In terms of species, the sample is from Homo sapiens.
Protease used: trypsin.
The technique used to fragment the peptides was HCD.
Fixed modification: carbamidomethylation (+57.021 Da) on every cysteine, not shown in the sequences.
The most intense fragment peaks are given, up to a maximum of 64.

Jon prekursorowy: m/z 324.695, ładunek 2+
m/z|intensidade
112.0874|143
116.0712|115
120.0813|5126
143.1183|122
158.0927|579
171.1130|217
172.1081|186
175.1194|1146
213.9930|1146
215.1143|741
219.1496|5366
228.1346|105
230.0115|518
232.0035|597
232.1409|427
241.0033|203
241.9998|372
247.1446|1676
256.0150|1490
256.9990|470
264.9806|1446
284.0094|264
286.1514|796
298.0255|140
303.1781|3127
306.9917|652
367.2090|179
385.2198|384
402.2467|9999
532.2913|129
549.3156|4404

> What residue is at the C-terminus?
Arginine, written R.

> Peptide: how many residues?
It has 6 residues.

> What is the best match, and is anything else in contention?
1) VFVAGR	99%

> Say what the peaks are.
{"175.1194": "y1", "232.1409": "y2", "303.1781": "y3", "402.2467": "y4", "549.3156": "y5", "247.1446": "b2", "158.0927": "y1-NH3", "215.1143": "y2-NH3", "286.1514": "y3-NH3", "385.2198": "y4-NH3", "532.2913": "y5-NH3", "219.1496": "a2", "143.1183": "int(VA-CO)", "171.1130": "int(VA)", "228.1346": "int(VAG)", "112.0874": "imm(R-NH3)", "120.0813": "imm(F)"}

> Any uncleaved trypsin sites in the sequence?
No, none.

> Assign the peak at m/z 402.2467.
That peak, m/z 402.2467, is y4: the last 4 residues (VAGR), charge 1+.

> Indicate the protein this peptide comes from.
Ran GTPase-activating protein 1 (RANGAP1, P46060), residues 184 to 189; number of other genes with the same peptide: 2.